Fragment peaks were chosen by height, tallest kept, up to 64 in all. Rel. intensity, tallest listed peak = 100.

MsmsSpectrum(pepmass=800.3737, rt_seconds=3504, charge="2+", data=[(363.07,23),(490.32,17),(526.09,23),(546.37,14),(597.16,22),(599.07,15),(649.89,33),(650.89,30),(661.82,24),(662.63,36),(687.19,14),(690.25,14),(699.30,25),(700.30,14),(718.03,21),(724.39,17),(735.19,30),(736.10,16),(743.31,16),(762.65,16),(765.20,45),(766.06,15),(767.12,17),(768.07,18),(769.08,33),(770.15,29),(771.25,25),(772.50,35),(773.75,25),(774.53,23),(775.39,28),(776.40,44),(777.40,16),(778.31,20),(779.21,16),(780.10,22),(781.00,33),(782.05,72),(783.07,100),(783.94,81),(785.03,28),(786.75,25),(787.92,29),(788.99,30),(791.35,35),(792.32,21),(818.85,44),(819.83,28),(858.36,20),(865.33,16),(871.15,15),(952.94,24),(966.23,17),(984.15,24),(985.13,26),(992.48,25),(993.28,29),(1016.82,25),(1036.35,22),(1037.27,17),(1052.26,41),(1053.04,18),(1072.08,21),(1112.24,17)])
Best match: AMVWQNSWAYSTR
Assignment confidence: very high
Modifications: none; Formula: C72H102N20O20S; Monoisotopic mass: 1598.7300 Da; Intensity explained: 18%; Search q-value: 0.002; Observed mass: 1598.733 Da; Residues the ladder does not order: W4-S7, S11-R13
Fragment assignments: 363.07 -> y3; 526.09 -> y4; 597.16 -> y5; 649.89 -> y10++; 699.30 -> y11++; 765.20 -> y12++; 783.07 -> y6; 791.35 -> precursor-H2O++

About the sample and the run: The digest was prepared with trypsin. MS2 fragmentation method: CID. Fragment tolerance: 0.5 m/z.